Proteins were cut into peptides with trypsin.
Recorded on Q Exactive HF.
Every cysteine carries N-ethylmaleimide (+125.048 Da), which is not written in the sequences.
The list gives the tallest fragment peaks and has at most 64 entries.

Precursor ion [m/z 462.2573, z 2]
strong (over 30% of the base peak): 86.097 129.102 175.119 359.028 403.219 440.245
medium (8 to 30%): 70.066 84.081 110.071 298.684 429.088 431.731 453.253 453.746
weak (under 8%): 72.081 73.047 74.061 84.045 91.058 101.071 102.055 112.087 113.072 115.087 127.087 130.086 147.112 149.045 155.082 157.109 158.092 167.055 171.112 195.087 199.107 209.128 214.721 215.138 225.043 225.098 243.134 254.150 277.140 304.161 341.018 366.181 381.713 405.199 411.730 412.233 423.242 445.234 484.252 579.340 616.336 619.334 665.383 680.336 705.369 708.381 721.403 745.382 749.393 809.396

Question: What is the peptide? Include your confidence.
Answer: TPERPPAR, confident, 98%

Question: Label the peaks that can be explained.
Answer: imm P 70.066; a1 74.061; imm E-H2O 84.045; imm E 102.055; imm R-NH3 112.087; y1-H2O 157.109; y1-NH3 158.092; a2 171.112; y1 175.119; b2 199.107; y5++ 298.684; y7-NH3++ 403.219; y7++ 411.730; y7++ isotope 412.233; parent-H2O++ 453.253; parent-NH3++ 453.746; b4 484.252; y5-NH3 579.340; y6-NH3 708.381; a7 721.403; b7 749.393

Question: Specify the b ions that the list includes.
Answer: b2, b4 and b7.

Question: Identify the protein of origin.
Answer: Tripartite motif-containing protein 72 (Trim72, A0JPQ4), residues 405 to 412.